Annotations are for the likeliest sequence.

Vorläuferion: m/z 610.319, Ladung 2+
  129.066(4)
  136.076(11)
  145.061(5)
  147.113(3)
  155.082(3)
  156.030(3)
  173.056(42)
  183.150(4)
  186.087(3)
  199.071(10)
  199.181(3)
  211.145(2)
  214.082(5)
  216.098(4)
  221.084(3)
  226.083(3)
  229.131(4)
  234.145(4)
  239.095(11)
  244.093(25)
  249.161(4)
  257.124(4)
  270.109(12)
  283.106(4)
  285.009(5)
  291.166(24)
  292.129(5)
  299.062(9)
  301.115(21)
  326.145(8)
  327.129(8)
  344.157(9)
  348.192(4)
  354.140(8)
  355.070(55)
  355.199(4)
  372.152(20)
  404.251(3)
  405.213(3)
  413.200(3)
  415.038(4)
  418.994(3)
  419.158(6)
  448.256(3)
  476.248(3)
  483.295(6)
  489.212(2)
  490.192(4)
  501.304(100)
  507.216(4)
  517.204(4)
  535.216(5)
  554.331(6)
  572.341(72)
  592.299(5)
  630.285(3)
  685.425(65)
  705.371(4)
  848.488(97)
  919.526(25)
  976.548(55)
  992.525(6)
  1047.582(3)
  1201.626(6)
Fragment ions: 129.066: GA internal, 136.076: immonium Y, 145.061: a(2)+, 147.113: y(1)+, 173.056: b(2)+, 183.150: PI-CO internal, 186.087: GAG internal, 211.145: PI internal, 216.098: a(3)+, 226.083: b(3)-H2O+, 234.145: y(2)+, 244.093: b(3)+, 257.124: GAGA internal, 283.106: b(4)-H2O+, 291.166: y(3)+, 292.129: GAY internal, 301.115: b(4)+, 344.157: a(5)+, 348.192: AYL internal, 354.140: b(5)-H2O+, 355.199: PIGS internal, 372.152: b(5)+, 404.251: y(4)+, 405.213: GAYL internal, 483.295: y(5)-H2O+, 501.304: y(5)+, 517.204: b(6)-H2O+, 535.216: b(6)+, 554.331: y(6)-H2O+, 572.341: y(6)+, 630.285: b(7)-H2O+, 685.425: y(7)+, 848.488: y(8)+, 919.526: y(9)+, 976.548: y(10)+, 1047.582: y(11)+
Proposed sequence: DGAGAYLAPIGSK
Probability correct: 99%
Calculated monoisotopic mass: 1218.6245 Da; Backbone bonds with an ion: 11 of 12; Protein match: Fascin (LOC113492240, A0A7E5VAW7); Position in protein: 242-254; Species: Trichoplusia ni; Measured neutral mass: 1218.623 Da

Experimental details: Species in the dataset: Spodoptera frugiperda and Trichoplusia ni. Conditions of this sample: strain: High Five; material: cells; extract: tryptic peptides, high pH reversed-phase prefractionated; method: MaxQuant Andromeda peak list, HCD FTMS. The digesting enzyme was trypsin. Where isotope peaks gave a fragment's charge, it was converted to its singly charged m/z.